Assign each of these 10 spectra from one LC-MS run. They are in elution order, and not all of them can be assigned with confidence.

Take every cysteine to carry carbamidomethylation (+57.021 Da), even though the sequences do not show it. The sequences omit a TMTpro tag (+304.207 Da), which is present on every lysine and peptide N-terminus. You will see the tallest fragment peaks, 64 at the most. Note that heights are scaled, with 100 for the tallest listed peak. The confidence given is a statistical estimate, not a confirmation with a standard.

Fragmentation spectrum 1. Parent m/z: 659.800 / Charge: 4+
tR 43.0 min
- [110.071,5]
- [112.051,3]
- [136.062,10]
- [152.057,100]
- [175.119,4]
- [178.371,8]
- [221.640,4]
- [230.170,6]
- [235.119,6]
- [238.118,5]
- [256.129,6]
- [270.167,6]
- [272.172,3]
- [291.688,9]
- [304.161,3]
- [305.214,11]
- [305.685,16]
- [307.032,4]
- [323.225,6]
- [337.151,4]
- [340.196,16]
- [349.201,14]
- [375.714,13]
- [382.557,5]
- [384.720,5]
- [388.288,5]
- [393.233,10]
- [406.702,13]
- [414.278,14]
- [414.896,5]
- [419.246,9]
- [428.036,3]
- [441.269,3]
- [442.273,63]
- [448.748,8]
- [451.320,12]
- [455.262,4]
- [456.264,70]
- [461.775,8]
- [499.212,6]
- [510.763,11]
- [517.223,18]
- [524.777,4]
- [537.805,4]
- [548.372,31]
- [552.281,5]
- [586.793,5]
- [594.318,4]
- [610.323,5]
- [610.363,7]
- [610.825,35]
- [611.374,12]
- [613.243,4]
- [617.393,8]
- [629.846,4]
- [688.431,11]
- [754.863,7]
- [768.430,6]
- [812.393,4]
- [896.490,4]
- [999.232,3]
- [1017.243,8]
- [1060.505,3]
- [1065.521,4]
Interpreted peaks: 451.320 [y1 +K], 548.372 [y2 +P], 510.763 [y6++], 442.273 [b1 +H], 221.640 [b1++], 270.167 [b2++ +P], 610.363 [b3 +A], 305.685 [b3++], 349.201 [b4++ +S], 768.430 [b5 +A], 384.720 [b5++], 896.490 [b6 +Q], 448.748 [b6++], 617.393 [y3-H3PO4], 688.431 [y4-H3PO4], 461.775 [y6-H3PO4++], 552.281 [y7-H3PO4++], 340.196 [b4-H2O++], 375.714 [b5-H2O++], 414.278 [a1], 238.118 [internal PAS-H2O], 256.129 [internal PAS], 110.071 [Imm-H], 305.214 [tag ion]
Best hit: HPASAQST[Phospho]PSST[Phospho]PHAS[Phospho]PK [low]; HPASAQS[Phospho]TPSST[Phospho]PHAS[Phospho]PK [very low]; HPASAQSTPSS[Phospho]T[Phospho]PHAS[Phospho]PK [very low]; HPASAQSTPS[Phospho]ST[Phospho]PHAS[Phospho]PK [very low]

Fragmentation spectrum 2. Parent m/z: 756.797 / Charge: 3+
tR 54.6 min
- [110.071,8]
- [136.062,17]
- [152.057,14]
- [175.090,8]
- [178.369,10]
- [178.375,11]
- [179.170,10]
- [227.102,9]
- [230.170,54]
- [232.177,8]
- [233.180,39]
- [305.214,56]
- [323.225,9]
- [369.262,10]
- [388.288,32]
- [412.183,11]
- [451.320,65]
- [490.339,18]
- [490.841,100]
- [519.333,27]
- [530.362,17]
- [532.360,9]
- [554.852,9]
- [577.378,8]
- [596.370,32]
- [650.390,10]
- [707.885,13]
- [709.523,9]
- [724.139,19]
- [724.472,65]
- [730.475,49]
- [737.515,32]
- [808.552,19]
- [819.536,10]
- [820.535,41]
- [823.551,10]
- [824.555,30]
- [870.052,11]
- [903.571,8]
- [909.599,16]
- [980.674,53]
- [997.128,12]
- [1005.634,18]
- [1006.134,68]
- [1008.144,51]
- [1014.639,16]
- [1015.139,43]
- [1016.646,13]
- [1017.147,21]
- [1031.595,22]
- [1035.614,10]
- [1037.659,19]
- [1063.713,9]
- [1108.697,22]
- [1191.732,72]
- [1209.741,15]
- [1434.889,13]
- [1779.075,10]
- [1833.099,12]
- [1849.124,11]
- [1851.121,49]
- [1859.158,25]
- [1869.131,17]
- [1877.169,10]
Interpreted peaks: no ion series assigned
Best hit: no peptide assigned

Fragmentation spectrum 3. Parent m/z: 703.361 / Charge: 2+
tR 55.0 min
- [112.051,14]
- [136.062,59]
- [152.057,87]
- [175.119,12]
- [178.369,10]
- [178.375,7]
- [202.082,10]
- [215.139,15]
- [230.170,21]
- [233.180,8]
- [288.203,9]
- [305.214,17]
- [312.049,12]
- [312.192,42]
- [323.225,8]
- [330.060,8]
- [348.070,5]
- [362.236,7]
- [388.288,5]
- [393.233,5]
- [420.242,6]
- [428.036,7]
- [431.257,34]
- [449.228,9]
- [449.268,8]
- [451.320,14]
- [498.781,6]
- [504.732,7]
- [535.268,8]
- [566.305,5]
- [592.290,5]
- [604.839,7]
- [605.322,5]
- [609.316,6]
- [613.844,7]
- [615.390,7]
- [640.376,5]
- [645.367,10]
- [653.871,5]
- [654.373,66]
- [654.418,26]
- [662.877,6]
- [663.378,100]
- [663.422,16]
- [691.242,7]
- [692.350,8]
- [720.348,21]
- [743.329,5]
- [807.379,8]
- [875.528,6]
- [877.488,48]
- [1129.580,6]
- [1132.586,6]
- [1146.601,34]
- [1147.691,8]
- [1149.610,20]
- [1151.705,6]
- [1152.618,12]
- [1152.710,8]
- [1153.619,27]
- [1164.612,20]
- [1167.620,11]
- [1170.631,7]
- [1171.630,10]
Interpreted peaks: 215.139 [y2 +PV], 312.192 [y3 +P], 877.488 [y8], 362.236 [b1 +G], 431.257 [b2-H3PO4], 393.233 [b5-H3PO4++], 498.781 [b7-H3PO4++], 654.373 [precursor-H3PO4++], 566.305 [internal PTRPN], 305.214 [tag ion]
Best hit: GS[Phospho]PTRPNPPV [high]
Formula: C52[13C]7H98N15[15N]2O20P | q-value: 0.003 | Protein: Dihydropyrimidinase-related protein 3 (Dpysl3, Q62188) | Position in protein: 521-530

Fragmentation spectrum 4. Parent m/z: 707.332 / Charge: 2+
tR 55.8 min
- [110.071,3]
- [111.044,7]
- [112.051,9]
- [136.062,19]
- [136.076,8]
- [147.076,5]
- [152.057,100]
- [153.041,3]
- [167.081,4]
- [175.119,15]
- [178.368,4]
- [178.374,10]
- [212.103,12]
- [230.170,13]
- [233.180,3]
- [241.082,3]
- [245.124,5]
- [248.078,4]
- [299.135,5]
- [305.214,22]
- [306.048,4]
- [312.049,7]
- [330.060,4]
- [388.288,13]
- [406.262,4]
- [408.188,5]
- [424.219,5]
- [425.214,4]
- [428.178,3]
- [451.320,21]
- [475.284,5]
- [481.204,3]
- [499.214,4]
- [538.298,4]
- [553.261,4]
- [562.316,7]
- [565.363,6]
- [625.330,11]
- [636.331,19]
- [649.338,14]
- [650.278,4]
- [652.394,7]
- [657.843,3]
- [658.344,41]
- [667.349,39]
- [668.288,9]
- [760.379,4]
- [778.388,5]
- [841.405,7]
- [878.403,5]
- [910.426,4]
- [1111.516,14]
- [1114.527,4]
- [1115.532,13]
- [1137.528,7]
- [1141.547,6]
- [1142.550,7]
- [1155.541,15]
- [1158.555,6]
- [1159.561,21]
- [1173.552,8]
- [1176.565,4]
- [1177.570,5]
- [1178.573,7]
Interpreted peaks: 175.119 [y1 +R], 425.214 [y3 +YS], 538.298 [y4 +I], 625.330 [y5 +S], 841.405 [y7 +SE], 406.262 [b1 +T], 245.124 [y2-NH3], 408.188 [y3-NH3], 910.426 [y8-H3PO4], 475.284 [b2-H3PO4], 562.316 [b3-H3PO4], 778.388 [b5-H3PO4], 658.344 [precursor-H3PO4++], 136.076 [Imm-Y], 305.214 [tag ion]
Best hit: TS[Phospho]SESIYSR [fairly high]
Formula: C50[13C]7H94N13[15N]2O24P | Protein: Actin-binding LIM protein 1 (Ablim1, Q8K4G5) | Position in protein: 395-403

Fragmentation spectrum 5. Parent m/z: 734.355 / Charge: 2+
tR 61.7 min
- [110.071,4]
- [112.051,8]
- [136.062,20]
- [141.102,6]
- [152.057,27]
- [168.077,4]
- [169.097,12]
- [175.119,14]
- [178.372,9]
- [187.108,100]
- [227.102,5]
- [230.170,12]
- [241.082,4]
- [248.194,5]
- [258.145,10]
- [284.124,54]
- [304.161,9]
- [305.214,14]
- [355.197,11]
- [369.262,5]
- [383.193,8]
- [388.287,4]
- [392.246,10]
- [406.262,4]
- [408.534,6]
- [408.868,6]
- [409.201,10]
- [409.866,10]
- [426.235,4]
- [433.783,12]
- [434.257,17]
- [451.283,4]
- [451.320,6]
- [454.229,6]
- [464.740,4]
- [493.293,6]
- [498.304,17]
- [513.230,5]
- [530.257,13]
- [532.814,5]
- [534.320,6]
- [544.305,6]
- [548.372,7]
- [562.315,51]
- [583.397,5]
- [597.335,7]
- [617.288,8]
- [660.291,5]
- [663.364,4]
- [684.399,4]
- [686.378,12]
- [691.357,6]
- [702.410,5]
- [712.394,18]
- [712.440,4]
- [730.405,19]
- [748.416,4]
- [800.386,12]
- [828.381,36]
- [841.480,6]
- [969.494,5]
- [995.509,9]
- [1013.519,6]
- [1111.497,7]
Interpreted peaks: 187.108 [y2 +PA], 258.145 [y3 +A], 392.246 [b1 +S], 493.293 [b2 +T], 660.291 [b3 +S[Phospho]], 828.381 [b5 +PA], 1111.497 [b8 +PAD], 169.097 [y2-H2O], 454.229 [y5-H2O], 562.315 [b3-H3PO4], 730.405 [b5-H3PO4], 1013.519 [b8-H3PO4], 800.386 [a5], 284.124 [internal PAD], 383.193 [internal PADV], 305.214 [tag ion]
Best hit: STS[Phospho]PAPADVAPA [high]
Formula: C54[13C]7H100N13[15N]2O24P | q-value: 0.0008 | Protein: Ras GTPase-activating protein-binding protein 1 (G3bp1, P97855) | Position in protein: 229-240

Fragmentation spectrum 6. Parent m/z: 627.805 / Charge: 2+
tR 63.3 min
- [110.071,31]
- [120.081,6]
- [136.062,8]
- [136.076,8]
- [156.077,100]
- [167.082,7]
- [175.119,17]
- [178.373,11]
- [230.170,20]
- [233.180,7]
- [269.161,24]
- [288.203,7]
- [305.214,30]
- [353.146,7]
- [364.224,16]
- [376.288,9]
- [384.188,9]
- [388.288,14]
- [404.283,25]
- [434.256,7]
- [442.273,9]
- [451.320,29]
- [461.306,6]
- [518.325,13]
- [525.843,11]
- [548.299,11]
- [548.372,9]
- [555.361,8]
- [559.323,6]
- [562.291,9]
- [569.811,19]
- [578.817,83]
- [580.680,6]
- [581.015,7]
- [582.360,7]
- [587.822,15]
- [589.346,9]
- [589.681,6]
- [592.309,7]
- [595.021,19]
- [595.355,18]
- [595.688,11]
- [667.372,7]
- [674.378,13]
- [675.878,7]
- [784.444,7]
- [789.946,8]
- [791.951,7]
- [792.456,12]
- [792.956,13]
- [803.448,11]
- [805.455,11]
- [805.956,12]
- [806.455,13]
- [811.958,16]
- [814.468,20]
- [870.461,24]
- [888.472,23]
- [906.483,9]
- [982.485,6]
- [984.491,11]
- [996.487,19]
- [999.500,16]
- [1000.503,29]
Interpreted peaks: 156.077 [y1 +H], 269.161 [y2 +L], 384.188 [y3 +D], 404.283 [b1 +V], 461.306 [b2 +G], 518.325 [b3 +G], 674.378 [b5-H3PO4], 888.472 [b7-H3PO4], 376.288 [a1], 578.817 [precursor-H3PO4++], 110.071 [Imm-H], 305.214 [tag ion]
Best hit: VGGSS[Phospho]VDLH [low]; VGGS[Phospho]SVDLH [low]

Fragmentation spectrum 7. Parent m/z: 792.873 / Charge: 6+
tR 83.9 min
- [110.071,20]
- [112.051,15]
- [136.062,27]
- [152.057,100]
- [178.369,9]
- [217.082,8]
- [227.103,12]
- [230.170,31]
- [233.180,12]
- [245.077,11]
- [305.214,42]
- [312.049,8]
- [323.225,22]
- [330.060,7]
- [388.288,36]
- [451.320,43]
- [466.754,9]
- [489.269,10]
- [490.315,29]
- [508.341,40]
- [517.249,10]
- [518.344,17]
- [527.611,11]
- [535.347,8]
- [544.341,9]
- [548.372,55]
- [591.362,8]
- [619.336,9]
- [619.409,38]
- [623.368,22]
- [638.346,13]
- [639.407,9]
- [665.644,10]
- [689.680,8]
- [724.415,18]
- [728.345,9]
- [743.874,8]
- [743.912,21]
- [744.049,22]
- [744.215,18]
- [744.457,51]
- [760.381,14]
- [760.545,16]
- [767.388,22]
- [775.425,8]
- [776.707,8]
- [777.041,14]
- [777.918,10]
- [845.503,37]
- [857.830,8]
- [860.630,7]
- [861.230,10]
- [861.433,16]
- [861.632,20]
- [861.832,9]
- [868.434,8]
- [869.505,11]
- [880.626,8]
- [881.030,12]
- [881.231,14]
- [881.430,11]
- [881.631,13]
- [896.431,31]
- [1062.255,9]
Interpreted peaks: 451.320 [y1 +K], 548.372 [y2 +P], 619.409 [y3 +A], 845.503 [y5 +PE], 639.407 [y6++ +K], 638.346 [b3 +GFE], 767.388 [b4 +E], 896.431 [b5 +E], 517.249 [b6++ +H], 489.269 [b7+++ +K], 527.611 [b8+++ +D], 868.434 [a5], 110.071 [Imm-H], 305.214 [tag ion]
Best hit: GFEEEHKDS[Phospho]DDDS[Phospho]S[Phospho]DDEQEKKPEAPK [medium]

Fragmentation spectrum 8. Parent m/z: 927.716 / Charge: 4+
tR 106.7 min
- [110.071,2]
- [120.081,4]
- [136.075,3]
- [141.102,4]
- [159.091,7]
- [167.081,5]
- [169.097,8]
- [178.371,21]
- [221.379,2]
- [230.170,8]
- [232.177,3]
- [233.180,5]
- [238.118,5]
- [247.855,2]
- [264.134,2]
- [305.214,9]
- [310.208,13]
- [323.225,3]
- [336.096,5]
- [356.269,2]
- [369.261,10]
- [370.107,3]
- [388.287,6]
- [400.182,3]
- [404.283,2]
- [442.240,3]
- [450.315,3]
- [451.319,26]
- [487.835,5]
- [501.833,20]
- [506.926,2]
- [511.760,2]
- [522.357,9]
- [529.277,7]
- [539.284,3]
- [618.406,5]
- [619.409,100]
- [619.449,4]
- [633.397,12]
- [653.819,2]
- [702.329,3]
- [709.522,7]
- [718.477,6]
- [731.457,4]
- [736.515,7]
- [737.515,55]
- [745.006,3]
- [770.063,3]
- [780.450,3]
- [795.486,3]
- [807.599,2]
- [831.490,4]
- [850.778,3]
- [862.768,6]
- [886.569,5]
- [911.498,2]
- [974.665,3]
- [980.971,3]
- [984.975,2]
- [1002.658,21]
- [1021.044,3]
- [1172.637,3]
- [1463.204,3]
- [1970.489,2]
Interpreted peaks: 451.319 [y1 +K], 522.357 [y2 +A], 619.409 [y3 +P], 310.208 [y3++], 718.477 [y4 +V], 886.569 [y6 +PA], 737.515 [b1 +K], 369.261 [b1++], 1002.658 [b4 +PPA], 501.833 [b4++], 780.450 [b9++], 633.397 [b7-H3PO4++], 731.457 [b9-H3PO4++], 795.486 [b10-H3PO4++], 709.522 [a1], 974.665 [a4], 141.102 [internal PA-CO], 169.097 [internal PA], 336.096 [internal S[Phospho]PA], 400.182 [internal PSTN], 159.091 [Imm-W], 305.214 [tag ion]
Best hit: KPPAPPS[Phospho]PVQSQS[Phospho]PSTNWS[Phospho]PAVPAK [low]; KPPAPPS[Phospho]PVQSQSPS[Phospho]TNWS[Phospho]PAVPAK [very low]; KPPAPPS[Phospho]PVQSQS[Phospho]PS[Phospho]TNWSPAVPAK [very low]; KPPAPPS[Phospho]PVQS[Phospho]QSPSTNWS[Phospho]PAVPAK [very low]

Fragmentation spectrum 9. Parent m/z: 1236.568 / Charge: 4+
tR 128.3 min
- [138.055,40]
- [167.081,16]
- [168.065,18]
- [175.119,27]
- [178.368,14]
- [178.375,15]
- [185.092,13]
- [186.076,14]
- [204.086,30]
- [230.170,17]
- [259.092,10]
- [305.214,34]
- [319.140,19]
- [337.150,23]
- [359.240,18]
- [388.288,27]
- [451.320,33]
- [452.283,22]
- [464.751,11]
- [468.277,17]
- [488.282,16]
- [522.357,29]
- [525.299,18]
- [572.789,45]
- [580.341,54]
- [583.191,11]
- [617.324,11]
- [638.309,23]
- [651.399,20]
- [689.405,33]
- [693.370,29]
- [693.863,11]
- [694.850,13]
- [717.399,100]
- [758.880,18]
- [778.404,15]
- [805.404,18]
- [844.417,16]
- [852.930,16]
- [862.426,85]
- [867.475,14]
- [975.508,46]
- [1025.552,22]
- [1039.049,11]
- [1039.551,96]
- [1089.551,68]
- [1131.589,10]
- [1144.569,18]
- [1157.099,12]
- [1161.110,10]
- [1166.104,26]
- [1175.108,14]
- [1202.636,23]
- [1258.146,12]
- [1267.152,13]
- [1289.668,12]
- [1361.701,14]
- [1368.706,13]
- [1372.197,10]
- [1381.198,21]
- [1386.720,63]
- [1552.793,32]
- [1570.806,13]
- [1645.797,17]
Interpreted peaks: 175.119 [y1 +R], 359.240 [y3 +AI], 488.282 [y4 +E], 617.324 [y5 +E], 805.404 [y7 +ST], 862.426 [y8 +G], 975.508 [y9 +L], 1089.551 [y10 +N], 1202.636 [y11 +L], 1289.668 [y12 +S], 1386.720 [y13 +P], 693.863 [y13++], 1570.806 [y15 +PS], 452.283 [b1 +F], 580.341 [b2 +Q], 717.399 [b3 +H], 464.751 [b5++ +PN], 1144.569 [b7 +TD], 572.789 [b7++], 638.309 [b8++ +M], 694.850 [b9++ +L], 758.880 [b10++ +Q], 1645.797 [b11 +E], 1039.551 [b12++ +K], 693.370 [b12+++], 1131.589 [b14++ +PS], 844.417 [y8-H2O], 1368.706 [y13-H2O], 1552.793 [y15-H2O], 1166.104 [b15-H3PO4++], 1258.146 [b17-H3PO4++], 1372.197 [b19-H3PO4++], 689.405 [a3], 167.081 [internal PS-H2O], 185.092 [internal PS], 259.092 [internal EE], 525.299 [internal PSLNL], 305.214 [tag ion]
Best hit: FQHPNTDMLQEKPSS[Phospho]PSPMPS[Phospho]ST[Phospho]PSPSLNLGSTEEAIR [very low]; FQHPNTDMLQEKPSS[Phospho]PSPMPSS[Phospho]T[Phospho]PSPSLNLGSTEEAIR [very low]; FQHPNTDMLQEKPSSPS[Phospho]PMPS[Phospho]ST[Phospho]PSPSLNLGSTEEAIR [very low]; FQHPNTDMLQEKPSSPSPMPS[Phospho]ST[Phospho]PS[Phospho]PSLNLGSTEEAIR [very low]

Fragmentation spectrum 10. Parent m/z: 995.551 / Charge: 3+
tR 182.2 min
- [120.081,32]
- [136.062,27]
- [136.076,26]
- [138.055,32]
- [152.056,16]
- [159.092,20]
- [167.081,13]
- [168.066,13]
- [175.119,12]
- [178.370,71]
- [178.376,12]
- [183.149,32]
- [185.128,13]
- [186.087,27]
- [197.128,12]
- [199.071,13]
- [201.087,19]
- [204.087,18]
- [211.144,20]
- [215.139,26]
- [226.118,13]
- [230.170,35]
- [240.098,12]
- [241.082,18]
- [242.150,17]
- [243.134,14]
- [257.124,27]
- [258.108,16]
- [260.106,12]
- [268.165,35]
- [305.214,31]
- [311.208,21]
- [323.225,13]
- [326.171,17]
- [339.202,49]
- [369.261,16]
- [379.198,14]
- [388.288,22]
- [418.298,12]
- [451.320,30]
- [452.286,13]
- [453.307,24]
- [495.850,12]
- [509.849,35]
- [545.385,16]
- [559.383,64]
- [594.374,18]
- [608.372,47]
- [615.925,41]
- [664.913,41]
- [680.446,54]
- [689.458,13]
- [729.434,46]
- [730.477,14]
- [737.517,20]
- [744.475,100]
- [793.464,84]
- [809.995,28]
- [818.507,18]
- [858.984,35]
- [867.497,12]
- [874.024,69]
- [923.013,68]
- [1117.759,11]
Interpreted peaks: 737.517 [b1 +K], 369.261 [b1++], 608.372 [b5++], 664.913 [b6++ +L], 729.434 [b7++ +E], 793.464 [b8++ +Q], 858.984 [b9++ +M], 923.013 [b10++ +Q], 215.139 [y2-H2O], 453.307 [b3-H3PO4++], 509.849 [b4-H3PO4++], 1117.759 [b5-H3PO4], 559.383 [b5-H3PO4++], 615.925 [b6-H3PO4++], 680.446 [b7-H3PO4++], 744.475 [b8-H3PO4++], 809.995 [b9-H3PO4++], 874.024 [b10-H3PO4++], 183.149 [internal PL-CO], 185.128 [internal AL], 186.087 [internal GQ], 201.087 [internal AE], 211.144 [internal PL], 226.118 [internal QP], 240.098 [internal EQ-H2O], 242.150 [internal LGA], 243.134 [internal LE], 257.124 [internal AGQ], 258.108 [internal EQ], 260.106 [internal QM], 268.165 [internal PLG], 339.202 [internal QPL], 452.286 [internal PLGAL], 305.214 [tag ion]
Best hit: KVS[Phospho]LVLEQMQPLGALAGQAELT [fairly high]
Formula: C117[13C]14H225N28[15N]4O41PS | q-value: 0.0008 | Protein: Isoform 2 of Cingulin (Cgn, P59242-2) | Position in protein: 324-345

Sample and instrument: Taxon: Mus musculus. Mouse pancreas tissue from a KRAS G12D PanIN model was analysed to study the role of BCKDK and BCKDH complex loss in pancreatic neoplasia. Phosphopeptides were enriched and quantified with TMT 16-plex labelling. Sample conditions: material: pancreas tissue; extract: phosphopeptide enrichment (Fe-NTA). The proteins underwent trypsin digestion. The peptide ions were fragmented by HCD; the mass spectrometer was Orbitrap Fusion Lumos.